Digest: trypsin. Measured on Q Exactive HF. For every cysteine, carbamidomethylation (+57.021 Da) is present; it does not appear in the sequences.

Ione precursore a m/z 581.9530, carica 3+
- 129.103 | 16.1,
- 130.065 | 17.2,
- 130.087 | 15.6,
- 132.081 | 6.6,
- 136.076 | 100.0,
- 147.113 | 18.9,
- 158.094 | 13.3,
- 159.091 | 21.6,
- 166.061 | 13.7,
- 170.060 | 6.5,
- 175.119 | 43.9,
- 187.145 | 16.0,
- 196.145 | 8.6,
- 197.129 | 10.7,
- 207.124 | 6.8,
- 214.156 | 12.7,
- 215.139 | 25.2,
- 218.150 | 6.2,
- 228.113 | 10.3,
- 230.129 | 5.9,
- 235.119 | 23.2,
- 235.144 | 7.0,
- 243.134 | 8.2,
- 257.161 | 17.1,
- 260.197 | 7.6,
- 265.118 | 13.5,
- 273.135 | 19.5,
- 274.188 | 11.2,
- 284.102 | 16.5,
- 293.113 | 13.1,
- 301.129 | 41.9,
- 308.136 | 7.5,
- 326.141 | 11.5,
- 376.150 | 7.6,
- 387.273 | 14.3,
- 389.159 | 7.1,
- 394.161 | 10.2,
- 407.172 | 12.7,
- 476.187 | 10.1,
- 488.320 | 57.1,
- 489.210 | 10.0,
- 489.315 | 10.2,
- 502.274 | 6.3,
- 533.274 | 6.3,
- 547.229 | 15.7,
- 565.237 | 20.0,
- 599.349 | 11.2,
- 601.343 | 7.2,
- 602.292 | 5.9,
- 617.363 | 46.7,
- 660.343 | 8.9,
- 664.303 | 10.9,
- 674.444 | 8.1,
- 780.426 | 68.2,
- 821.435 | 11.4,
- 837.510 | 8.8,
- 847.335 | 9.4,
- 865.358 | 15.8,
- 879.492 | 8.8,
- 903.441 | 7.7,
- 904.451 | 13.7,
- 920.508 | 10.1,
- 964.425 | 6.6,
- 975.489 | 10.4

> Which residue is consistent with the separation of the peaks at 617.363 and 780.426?
For a gap of 163.063, the match is tyrosine (Y), with residue mass 163.063.

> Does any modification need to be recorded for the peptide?
Modifications to report: none.

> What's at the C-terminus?
The residue is arginine (R).

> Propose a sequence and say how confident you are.
YHPHGDSAVYETIVR [0.99]

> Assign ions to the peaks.
136.08 is imm. Y, 158.09 is y1-NH3, 175.12 is y1, 187.15 is int(TI-CO), 197.13 is int(TI-H2O), 207.12 is int(HP-CO), 215.14 is int(TI), 235.12 is int(HP), 257.16 is y2-NH3, 265.12 is int(YE-CO), 273.14 is a2, 274.19 is y2, 293.11 is int(YE), 301.13 is b2, 376.15 is int(YET-H2O), 387.27 is y3, 394.16 is int(YET), 488.32 is y4, 565.24 is int(PHGDSA), 599.35 is y5-H2O, 617.36 is y5, 780.43 is y6, 865.36 is b8, 879.49 is y7, 964.43 is b9
Probably co-isolated: TSHYLLSTLK (2+, m/z 581.83): 147.11 is y1, 260.20 is y2, 489.21 is b4, 602.29 is b5, 674.44 is y6, 837.51 is y7